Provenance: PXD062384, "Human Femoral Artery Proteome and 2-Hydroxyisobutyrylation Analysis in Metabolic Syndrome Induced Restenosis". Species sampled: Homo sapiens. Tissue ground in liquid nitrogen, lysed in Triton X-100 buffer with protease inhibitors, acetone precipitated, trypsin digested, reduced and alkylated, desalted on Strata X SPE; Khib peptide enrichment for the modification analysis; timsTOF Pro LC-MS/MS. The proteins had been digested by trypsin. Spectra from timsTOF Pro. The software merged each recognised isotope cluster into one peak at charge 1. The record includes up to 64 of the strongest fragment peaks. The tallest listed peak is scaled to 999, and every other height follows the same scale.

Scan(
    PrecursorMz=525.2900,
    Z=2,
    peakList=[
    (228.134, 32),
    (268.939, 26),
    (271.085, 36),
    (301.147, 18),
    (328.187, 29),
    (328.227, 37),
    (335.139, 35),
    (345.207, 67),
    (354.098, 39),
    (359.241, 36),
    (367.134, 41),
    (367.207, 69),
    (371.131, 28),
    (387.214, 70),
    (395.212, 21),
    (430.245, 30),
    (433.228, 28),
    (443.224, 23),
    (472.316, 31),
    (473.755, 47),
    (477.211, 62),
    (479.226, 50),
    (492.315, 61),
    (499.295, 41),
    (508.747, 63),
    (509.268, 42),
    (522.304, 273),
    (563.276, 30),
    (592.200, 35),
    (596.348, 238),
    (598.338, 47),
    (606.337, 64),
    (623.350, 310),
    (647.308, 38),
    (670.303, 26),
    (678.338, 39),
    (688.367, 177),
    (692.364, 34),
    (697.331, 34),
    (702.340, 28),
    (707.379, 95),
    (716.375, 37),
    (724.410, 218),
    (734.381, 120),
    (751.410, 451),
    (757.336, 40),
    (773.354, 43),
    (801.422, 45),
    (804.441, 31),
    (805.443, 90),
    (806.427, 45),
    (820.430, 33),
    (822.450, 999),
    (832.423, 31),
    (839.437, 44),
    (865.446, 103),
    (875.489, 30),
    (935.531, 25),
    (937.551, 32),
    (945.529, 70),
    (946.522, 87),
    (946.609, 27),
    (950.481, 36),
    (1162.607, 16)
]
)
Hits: {"NLAQTYLAR": "99%"}
Chemical formula: C46H76N14O14
Monoisotopic mass: 1048.5665 Da
Explained intensity: 45%
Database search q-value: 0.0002
Protein's organism: Homo sapiens
Annotation: 359.241 -> y3 | 522.304 -> y4 | 623.350 -> y5 | 751.410 -> y6 | 822.450 -> y7 | 935.531 -> y8 | 228.134 -> b2 | 734.381 -> y6-17 | 367.207 -> y6-18^2+